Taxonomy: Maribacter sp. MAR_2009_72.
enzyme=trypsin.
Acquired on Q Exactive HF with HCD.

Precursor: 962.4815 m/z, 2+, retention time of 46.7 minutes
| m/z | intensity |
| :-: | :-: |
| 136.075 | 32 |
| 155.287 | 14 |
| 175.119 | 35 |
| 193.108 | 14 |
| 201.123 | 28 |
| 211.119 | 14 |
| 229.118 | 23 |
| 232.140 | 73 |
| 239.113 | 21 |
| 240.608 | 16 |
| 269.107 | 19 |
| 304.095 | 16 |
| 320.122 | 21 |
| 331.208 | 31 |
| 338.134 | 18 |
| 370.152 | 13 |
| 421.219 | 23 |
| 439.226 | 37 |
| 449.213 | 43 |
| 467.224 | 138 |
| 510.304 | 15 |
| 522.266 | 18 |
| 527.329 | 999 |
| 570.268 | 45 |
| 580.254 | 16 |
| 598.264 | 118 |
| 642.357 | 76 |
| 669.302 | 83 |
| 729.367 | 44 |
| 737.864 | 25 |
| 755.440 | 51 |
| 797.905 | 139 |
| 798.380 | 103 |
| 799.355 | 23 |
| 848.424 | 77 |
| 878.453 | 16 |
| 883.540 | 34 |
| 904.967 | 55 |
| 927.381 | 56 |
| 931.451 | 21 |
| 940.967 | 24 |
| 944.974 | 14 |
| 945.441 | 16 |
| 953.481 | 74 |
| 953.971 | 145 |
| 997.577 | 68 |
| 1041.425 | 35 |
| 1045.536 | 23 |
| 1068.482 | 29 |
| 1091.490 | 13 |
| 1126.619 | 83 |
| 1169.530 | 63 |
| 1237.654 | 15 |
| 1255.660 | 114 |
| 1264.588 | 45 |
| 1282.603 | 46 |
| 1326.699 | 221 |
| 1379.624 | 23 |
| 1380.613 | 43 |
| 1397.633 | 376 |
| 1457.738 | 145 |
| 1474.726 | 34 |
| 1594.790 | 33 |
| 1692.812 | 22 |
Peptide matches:
- DLTHMAEENKLDPVVGR [99%]
Formula: C81H134N24O28S | Theoretical neutral mass: 1922.9520 Da | Precursor mass error: -1.9 ppm | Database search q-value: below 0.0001 | Order not fixed by the main ion series: P13-V14
Explained peaks: y1 (175.119) | a2 (201.123) | int TH-CO (211.119) | b2 (229.118) | y2 (232.140) | int TH (239.113) | int HM (269.107) | y3 (331.208) | int THM (370.152) | a4 (439.226) | b4-H2O (449.213) | b4 (467.224) | y5-NH3 (510.304) | y5 (527.329) | a5 (570.268) | b5-H2O (580.254) | b5 (598.264) | y6 (642.357) | b6 (669.302) | y13^2 (729.367) | y7 (755.440) | y14^2 (797.905) | y15^2 (848.424) | y8 (883.540) | y16^2 (904.967) | b8 (927.381) | p-H2O^2 (953.481) | p-NH3^2 (953.971) | y9 (997.577) | b9 (1041.425) | y10 (1126.619) | b10 (1169.530) | y11-H2O (1237.654) | y11 (1255.660) | b11-H2O (1264.588) | b11 (1282.603) | y12 (1326.699) | b12-H2O (1379.624) | b12-NH3 (1380.613) | b12 (1397.633) | y13 (1457.738) | y14 (1594.790) | b15 (1692.812)